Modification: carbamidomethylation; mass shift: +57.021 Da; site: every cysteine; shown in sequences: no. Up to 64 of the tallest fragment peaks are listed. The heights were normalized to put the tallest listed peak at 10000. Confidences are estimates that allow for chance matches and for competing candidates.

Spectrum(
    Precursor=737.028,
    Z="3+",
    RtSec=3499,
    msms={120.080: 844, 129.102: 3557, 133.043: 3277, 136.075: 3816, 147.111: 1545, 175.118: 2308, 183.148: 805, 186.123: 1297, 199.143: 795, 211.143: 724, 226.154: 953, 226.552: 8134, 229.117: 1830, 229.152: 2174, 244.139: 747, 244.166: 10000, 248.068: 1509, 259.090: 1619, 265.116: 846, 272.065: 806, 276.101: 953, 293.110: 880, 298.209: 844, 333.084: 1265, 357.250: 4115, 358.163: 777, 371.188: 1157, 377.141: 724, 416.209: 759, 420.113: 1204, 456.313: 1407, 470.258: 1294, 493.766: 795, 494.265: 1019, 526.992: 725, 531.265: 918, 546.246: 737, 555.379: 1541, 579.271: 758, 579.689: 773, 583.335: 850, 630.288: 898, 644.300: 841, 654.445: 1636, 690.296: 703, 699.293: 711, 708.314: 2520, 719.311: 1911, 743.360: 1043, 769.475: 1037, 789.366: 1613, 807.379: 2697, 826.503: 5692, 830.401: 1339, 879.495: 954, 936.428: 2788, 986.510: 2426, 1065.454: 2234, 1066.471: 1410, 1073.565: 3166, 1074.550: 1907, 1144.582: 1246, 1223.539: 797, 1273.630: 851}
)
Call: GKETYEVEEASCGDVVVLPK
P(correct): 99%
Modifications: only the fixed ones
Chemical formula: C95H153N23O35S
Calculated monoisotopic mass: 2208.0620 Da
Backbone bonds with an ion: 17 of 19
Species: Fervidobacterium changbaicum
Precursor neutral mass: 2208.062 Da
Residues whose order the peaks leave open: G1-K2, E3-T4
Fragment assignments: 129.102 (y1-18), 133.043 (immonium C(cam)), 136.075 (immonium Y), 147.111 (y1), 183.148 (int. LP-28), 186.123 (b2), 199.143 (int. VV), 211.143 (int. LP), 226.154 (y2-18), 229.117 (int. EV), 244.166 (y2), 248.068 (int. SC), 259.090 (int. EE), 265.116 (int. TY), 293.110 (int. YE), 298.209 (int. VVV), 333.084 (int. CGD), 357.250 (y3), 371.188 (int. GDVV), 416.209 (b4), 420.113 (int. SCGD), 456.313 (y4), 493.766 (y9^2), 555.379 (y5), 579.271 (b5), 654.445 (y6), 690.296 (b6-18), 708.314 (b6), 769.475 (y7), 789.366 (b7-18), 807.379 (b7), 826.503 (y8), 936.428 (b8), 986.510 (y9), 1065.454 (b9), 1073.565 (y10), 1144.582 (y11), 1223.539 (b11), 1273.630 (y12)

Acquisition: Sample from Fervidobacterium changbaicum. The sample: strain: CBS-1; genome: CP026721. Protease for the digest: trypsin. Instrument used: Orbitrap Exploris 480.